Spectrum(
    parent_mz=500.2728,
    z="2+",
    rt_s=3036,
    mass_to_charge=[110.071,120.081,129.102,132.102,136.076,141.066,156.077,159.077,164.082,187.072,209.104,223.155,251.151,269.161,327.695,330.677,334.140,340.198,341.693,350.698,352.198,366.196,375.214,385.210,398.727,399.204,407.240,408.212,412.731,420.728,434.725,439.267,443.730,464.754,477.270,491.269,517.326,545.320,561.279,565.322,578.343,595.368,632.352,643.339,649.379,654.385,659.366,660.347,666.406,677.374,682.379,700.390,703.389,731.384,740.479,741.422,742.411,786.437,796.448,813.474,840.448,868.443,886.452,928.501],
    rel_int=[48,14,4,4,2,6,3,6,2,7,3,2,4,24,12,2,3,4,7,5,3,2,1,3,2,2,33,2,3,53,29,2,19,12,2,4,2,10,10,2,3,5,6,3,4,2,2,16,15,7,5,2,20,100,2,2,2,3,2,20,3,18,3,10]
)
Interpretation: ADFARVAHL
Posterior probability: 99%
Runners-up: -
Modified residues: none
Precursor error: +1.3 ppm
Backbone bonds with an ion: 8 of 8
Organism: Homo sapiens
Neutral mass: 998.531 Da
Ion assignments: imm(H) = 110.071; imm(F) = 120.081; y1+ = 132.102; a2+ = 159.077; b2+ = 187.072; internal-AH = 209.104; y2-H2O+ = 251.151; y2+ = 269.161; b6++ = 330.677; b3+ = 334.140; y3+ = 340.198; b7++ = 366.196; internal-FAR = 375.214; y7-NH3++ = 398.727; y7++ = 407.240; b8++ = 434.725; y4+ = 439.267; y8++ = 464.754; p-H2O++ = 491.269; b5+ = 561.279; y5-NH3+ = 578.343; y5+ = 595.368; a6+ = 632.352; y6-NH3+ = 649.379; b6+ = 660.347; y6+ = 666.406; a7+ = 703.389; b7+ = 731.384; y7-NH3+ = 796.448; y7+ = 813.474; a8+ = 840.448; b8+ = 868.443; y8+ = 928.501

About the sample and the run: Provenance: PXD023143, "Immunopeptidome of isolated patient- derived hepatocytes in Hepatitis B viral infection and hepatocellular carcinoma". In terms of species, the sample is from Homo sapiens. Conditions of this sample: extract: HLA-I bound peptides (immunoprecipitation). No protease was used to prepare these peptides. The measurements used Orbitrap Fusion Lumos as the mass spectrometer and HCD for fragmentation.